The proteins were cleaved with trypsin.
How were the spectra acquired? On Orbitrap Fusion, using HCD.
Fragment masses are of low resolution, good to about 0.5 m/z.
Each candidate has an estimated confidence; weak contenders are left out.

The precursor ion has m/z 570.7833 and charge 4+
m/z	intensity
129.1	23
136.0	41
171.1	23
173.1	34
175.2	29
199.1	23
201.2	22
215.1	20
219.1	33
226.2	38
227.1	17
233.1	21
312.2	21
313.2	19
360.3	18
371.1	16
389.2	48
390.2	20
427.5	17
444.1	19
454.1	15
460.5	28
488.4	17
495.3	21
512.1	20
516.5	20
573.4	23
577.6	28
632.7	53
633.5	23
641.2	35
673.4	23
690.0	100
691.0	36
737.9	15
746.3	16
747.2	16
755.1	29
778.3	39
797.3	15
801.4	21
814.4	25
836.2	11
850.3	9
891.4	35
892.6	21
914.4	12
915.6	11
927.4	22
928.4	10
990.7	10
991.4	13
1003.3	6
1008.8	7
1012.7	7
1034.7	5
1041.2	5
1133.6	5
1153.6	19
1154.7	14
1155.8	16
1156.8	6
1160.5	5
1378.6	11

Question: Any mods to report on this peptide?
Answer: No modifications to list.

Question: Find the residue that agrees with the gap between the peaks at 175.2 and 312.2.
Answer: Observed difference: 137.0. Matching residue: histidine (H). Residue mass: 137.1.

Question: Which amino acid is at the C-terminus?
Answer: Arginine, i.e. R.

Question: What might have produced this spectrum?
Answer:
* DMQSLDVLPQYVLHEAEHR	secure

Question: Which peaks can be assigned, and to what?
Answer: 690.0 = y11++; 136.0 = Y immonium; 778.3 = y6; 891.4 = y7; 641.2 = y5; 219.1 = a2; 175.2 = y1; 460.5 = y11+++; 577.6 = y9++; 312.2 = y2; 892.6 = y7 iso1; 495.3 = y4-NH3; 512.1 = y4; 1153.6 = y9; 444.1 = b4-H2O; 746.3 = y12++; 1154.7 = y9 iso1; 1378.6 = y11; 990.7 = y8

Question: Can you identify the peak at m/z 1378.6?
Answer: It is y11 at m/z 1378.6: the last 11 residues (PQYVLHEAEHR), charge 1+.

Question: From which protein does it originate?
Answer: Cytoplasmic tRNA 2-thiolation protein 2-A (ctu2-a, Q08B12), residues 472 to 490.

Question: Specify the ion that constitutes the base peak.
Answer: m/z 690.0 corresponds to y11++, i.e. the last 11 residues (PQYVLHEAEHR), charge 2+.

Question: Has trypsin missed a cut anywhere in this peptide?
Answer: There are none.